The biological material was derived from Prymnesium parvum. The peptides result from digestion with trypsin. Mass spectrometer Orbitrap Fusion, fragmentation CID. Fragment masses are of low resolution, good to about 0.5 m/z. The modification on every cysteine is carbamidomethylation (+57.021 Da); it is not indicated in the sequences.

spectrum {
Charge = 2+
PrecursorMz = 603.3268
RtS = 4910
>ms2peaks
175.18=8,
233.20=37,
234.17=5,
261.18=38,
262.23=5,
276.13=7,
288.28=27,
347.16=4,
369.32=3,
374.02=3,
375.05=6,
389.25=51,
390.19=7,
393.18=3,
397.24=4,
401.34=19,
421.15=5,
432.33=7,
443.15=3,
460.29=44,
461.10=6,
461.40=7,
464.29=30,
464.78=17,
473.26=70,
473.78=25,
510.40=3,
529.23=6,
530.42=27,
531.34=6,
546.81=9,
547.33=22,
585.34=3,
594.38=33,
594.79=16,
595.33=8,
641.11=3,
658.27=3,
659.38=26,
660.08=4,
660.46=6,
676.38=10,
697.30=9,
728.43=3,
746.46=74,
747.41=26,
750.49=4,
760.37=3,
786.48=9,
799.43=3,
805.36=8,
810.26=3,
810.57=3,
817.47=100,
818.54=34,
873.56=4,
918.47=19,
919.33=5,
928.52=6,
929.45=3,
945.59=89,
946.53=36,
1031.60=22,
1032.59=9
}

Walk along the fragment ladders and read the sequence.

Precursor neutral mass is 1204.639 Da (m/z 603.3268, charge state 2+).

y fragments, read from the C-terminus, starting with one water and one proton (19.018):
y1 175.18: +156.16 = R
y2 288.28: +113.10 = L/I
y3 401.34: +113.06 = L/I
y4 530.42: +129.08 = E
y5 659.38: +128.96 = E
y6 746.46: +87.08 = S
y7 817.47: +71.01 = A
y8 945.59: +128.12 = K/Q
MH+ exceeds the last y ion by 260.06, corresponding to a mass that would fit E + M, or F + L/I, or L/I + M(+15.99), or P + Y

b series from the N-terminal end, starting value H+ (1.007):
b2 261.18: +260.17 = a mass that would fit E + M, or F + L/I, or L/I + M(+15.99), or P + Y
b3 389.25: +128.07 = K/Q
b4 460.29: +71.04 = A
b5 547.33: +87.04 = S
b6 676.38: +129.05 = E
b7 805.36: +128.98 = E
b8 918.47: +113.11 = L/I
b9 1031.60: +113.13 = L/I
Gap from the last b ion to MH+ - H2O: 156.04 = R

Sequence with mass gaps: [260.17 Da](K/Q)ASEELLR. Leu and Ile weigh the same, so both are written L.

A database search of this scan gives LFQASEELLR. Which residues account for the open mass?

LF weighs 260.152, for the gap of 260.17.
The peptide's calculated mass is 1204.645 Da.

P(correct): 0.99
Assigned peaks: 175.18 = y1+ | 288.28 = y2+ | 401.34 = y3+ | 530.42 = y4+ | 659.38 = y5+ | 746.46 = y6+ | 817.47 = y7+ | 945.59 = y8+ | 473.26 = y8++ | 546.81 = y9++ | 261.18 = b2+ | 389.25 = b3+ | 460.29 = b4+ | 547.33 = b5+ | 676.38 = b6+ | 805.36 = b7+ | 918.47 = b8+ | 1031.60 = b9+ | 728.43 = y6-H2O+ | 799.43 = y7-H2O+ | 928.52 = y8-NH3+ | 464.29 = y8-H2O++ | 529.23 = b5-H2O+ | 658.27 = b6-H2O+ | 233.20 = a2+ | 432.33 = a4+ | 594.38 = p-H2O++ | 390.19 = b3+ isotope | 461.10 = b4+ isotope | 531.34 = y4+ isotope | 747.41 = y6+ isotope | 818.54 = y7+ isotope | 919.33 = b8+ isotope | 929.45 = y8-NH3+ isotope | 946.53 = y8+ isotope | 1032.59 = b9+ isotope